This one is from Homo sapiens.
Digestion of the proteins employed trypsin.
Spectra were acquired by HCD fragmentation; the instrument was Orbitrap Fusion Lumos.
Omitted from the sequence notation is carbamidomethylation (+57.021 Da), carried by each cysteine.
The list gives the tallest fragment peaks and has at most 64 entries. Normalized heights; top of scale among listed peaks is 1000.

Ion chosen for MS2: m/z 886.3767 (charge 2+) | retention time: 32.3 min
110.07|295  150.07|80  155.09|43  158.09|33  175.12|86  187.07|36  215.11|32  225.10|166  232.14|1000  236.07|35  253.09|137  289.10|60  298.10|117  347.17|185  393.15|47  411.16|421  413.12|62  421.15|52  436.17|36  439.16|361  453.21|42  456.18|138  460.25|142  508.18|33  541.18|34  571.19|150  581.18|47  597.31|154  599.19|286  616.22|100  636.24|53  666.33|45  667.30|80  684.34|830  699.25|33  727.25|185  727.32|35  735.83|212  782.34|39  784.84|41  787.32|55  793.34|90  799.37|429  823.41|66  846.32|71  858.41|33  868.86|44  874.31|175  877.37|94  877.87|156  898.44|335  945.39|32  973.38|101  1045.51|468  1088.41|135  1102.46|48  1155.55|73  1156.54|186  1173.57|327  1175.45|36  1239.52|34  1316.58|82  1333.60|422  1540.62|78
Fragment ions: H immonium at 110.07, y1-NH3 at 158.09, y1 at 175.12, b2 at 187.07, y2-NH3 at 215.11, int. SH at 225.10, y2 at 232.14, int. DH at 253.09, int. CQ at 289.10, int. HC at 298.10, y3 at 347.17, a4 at 411.16, int. DHC at 413.12, b4-H2O at 421.15, int. CQF at 436.17, b4 at 439.16, int. DSHL at 453.21, y4 at 460.25, int. DHCQ at 541.18, a5 at 571.19, b5-H2O at 581.18, y5 at 597.31, b5 at 599.19, y6-H2O at 666.33, y11++ at 667.30, y6 at 684.34, a6 at 699.25, b6 at 727.25, y12-NH3++ at 727.32, y12++ at 735.83, y7-NH3 at 782.34, y13-NH3++ at 784.84, y13++ at 793.34, y7 at 799.37, a7 at 846.32, b7 at 874.31, precursor-H2O++ at 877.37, precursor-NH3++ at 877.87, y8 at 898.44, a8 at 945.39, b8 at 973.38, y9 at 1045.51, b9 at 1088.41, y10-H2O at 1155.55, y10-NH3 at 1156.54, y10 at 1173.57, b10 at 1175.45, y11-NH3 at 1316.58, y11 at 1333.60, b13 at 1540.62
Putative peptide: GEDHCQFVDSHLDGR (very strong, 99%)
Modifications: only the fixed ones | Chemical formula: C72H106N24O27S | Monoisotopic mass: 1770.7380 Da | Precursor mass error: +0.5 ppm | Bond coverage: 13 of 14 | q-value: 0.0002 | Stretches of unproven order: G1-E2